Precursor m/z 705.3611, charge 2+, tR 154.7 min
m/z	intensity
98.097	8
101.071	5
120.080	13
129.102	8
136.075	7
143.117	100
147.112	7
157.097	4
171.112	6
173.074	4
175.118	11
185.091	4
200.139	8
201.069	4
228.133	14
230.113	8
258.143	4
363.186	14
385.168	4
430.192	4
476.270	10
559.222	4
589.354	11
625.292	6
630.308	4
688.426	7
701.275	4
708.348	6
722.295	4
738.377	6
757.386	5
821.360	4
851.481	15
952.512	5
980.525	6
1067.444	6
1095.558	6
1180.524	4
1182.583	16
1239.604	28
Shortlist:
  (cam)-LGSDEYVLLSEK, 80%
  anything else, 20%
Measured neutral mass: 1408.708 Da
Peak annotations: 147.112 = y1; 363.186 = y3; 476.270 = y4; 589.354 = y5; 688.426 = y6; 851.481 = y7; 980.525 = y8; 1095.558 = y9; 1182.583 = y10; 1239.604 = y11; 171.112 = b1; 228.133 = b2; 430.192 = b4; 722.295 = b6; 821.360 = b7; 129.102 = y1-H2O; 258.143 = y2-H2O; 143.117 = a1; 200.139 = a2; 136.075 = imm. Y

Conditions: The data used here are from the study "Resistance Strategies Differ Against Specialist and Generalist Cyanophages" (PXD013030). Sample details: organism: Synechococcus; treatment: cyanophage infection. Digestion enzyme: trypsin. Mass spectrometer Q Exactive, fragmentation HCD.